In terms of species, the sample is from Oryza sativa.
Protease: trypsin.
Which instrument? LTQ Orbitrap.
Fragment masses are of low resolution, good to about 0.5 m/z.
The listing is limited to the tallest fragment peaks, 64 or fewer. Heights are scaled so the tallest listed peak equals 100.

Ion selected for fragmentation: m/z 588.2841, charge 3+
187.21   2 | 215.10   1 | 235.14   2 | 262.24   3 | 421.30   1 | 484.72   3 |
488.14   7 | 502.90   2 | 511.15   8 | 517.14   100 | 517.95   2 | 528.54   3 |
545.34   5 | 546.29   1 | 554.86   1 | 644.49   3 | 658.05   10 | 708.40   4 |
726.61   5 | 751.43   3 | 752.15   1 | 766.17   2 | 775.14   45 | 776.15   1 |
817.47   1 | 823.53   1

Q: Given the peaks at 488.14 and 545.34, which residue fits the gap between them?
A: The interval measures 57.20 and matches glycine (G), residue mass 57.02.

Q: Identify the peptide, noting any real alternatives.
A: TLPHFTKDDYGPESR (prob. 99%)

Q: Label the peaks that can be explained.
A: 517.14 [y13^3+]; 775.14 [y13^2+]; 658.05 [y11^2+]; 488.14 [y4]; 545.34 [y5]; 726.61 [y12^2+]; 708.40 [y6]; 751.43 [b13^2+]; 484.72 [y12^3+]; 262.24 [y2]; 528.54 [b9^2+]; 546.29 [y5 M+1]